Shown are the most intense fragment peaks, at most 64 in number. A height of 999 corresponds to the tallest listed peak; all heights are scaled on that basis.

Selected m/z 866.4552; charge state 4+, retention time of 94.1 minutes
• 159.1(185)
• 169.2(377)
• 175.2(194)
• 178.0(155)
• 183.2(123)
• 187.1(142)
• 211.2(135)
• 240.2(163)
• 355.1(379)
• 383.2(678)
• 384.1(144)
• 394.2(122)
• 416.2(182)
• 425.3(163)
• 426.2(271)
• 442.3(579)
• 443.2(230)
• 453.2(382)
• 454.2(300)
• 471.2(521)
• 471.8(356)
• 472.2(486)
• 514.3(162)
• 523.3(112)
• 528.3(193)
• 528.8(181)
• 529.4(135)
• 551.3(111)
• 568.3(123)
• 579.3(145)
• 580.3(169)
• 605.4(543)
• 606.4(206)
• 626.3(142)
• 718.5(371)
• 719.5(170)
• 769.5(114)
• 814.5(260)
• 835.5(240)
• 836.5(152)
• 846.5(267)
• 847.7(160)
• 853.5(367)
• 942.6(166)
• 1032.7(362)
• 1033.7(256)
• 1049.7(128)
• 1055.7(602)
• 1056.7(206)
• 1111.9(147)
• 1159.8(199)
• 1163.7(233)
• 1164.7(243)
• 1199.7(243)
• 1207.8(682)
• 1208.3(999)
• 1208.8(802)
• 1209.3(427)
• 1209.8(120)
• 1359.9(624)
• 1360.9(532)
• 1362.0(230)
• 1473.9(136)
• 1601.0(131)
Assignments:
ion	m/z
y1 +R	175.2
y4 +PGL	442.3
y5 +Y	605.4
y6 +L	718.5
y7 +Q	846.5
y8 +W	1032.7
y9 +M	1163.7
y11 +PV	1359.9
y13 +QL	1601.0
y21^2	1207.8
b4	471.2
b5 +P	568.3
b8 +LGD	853.5
b10 +PV	1049.7
y4-NH3	425.3
b2-NH3	240.2
b3-NH3	355.1
b4-H2O	453.2
b5-NH3	551.3
b8-H2O	835.5
imm(W)	159.1
y4 isotope	443.2
y5 isotope	606.4
y6 isotope	719.5
b8-H2O isotope	836.5
y7 isotope	847.7
y8 isotope	1033.7
y11 isotope	1360.9
Hits:
1) QQDVPLGDPVPPSQLGPHQLPVMWQLYPGLR: confident
PTMs: none; Elemental formula: C159H244N42O43S; Mass error: -0.0 ppm; Backbone bonds with an ion: 13 of 30; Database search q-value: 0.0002; Neutral mass: 3461.792 Da

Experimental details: The sample was digested using trypsin. Fragmentation type: HCD. Fragments were measured at unit resolution, so match them within 0.5 m/z.